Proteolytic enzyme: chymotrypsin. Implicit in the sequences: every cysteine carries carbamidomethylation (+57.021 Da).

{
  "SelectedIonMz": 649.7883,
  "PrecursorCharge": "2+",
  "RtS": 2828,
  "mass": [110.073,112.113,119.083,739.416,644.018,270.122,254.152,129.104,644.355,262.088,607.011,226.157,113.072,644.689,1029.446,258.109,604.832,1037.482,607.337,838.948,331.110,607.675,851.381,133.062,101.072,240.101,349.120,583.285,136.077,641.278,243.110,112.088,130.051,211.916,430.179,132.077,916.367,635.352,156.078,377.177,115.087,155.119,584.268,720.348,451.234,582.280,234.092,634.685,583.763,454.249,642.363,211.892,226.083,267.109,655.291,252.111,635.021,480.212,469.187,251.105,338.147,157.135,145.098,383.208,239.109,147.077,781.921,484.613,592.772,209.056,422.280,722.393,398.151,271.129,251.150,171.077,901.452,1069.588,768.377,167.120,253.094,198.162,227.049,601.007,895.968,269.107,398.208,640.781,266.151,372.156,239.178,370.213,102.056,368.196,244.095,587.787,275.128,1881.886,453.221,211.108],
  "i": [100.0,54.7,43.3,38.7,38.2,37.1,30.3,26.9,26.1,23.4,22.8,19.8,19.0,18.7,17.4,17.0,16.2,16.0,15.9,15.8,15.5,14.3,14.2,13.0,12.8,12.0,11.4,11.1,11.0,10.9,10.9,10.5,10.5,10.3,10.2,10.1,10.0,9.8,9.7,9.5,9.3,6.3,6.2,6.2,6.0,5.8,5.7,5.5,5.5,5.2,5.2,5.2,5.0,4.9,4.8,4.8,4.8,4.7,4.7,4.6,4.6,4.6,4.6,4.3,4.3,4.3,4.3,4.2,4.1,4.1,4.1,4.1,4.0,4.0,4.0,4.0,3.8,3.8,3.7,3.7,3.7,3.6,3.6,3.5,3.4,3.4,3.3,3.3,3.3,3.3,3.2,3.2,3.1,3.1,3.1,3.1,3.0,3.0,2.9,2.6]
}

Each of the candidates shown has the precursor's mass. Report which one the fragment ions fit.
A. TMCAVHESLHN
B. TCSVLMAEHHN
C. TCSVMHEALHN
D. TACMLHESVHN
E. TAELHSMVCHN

C: TCSVMHEALHN. Ion types: b and y; matched: 6 for A, 8 for B, 13 for C, 4 for D and 4 for E.

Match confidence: 0.99
Peaks accounted for: 102.056 [Imm-E], 110.073 [Imm-H], 133.062 [y1+], 234.092 [a2+], 252.111 [y2-H2O+], 253.094 [y2-NH3+], 262.088 [b2+], 270.122 [y2+], 331.110 [b3-H2O+], 338.147 [int HEA], 349.120 [b3+], 383.208 [y3+], 398.151 [int MHE], 430.179 [b4-H2O+], 451.234 [int HEAL], 454.249 [y4+], 469.187 [int MHEA], 583.285 [y5+], 583.763 [b10++], 584.268 [b10++ isotope], 640.781 [prec-H2O++], 641.278 [prec-NH3++], 720.348 [y6+], 851.381 [y7+], 916.367 [b8+], 1029.446 [b9+], 1037.482 [y9+]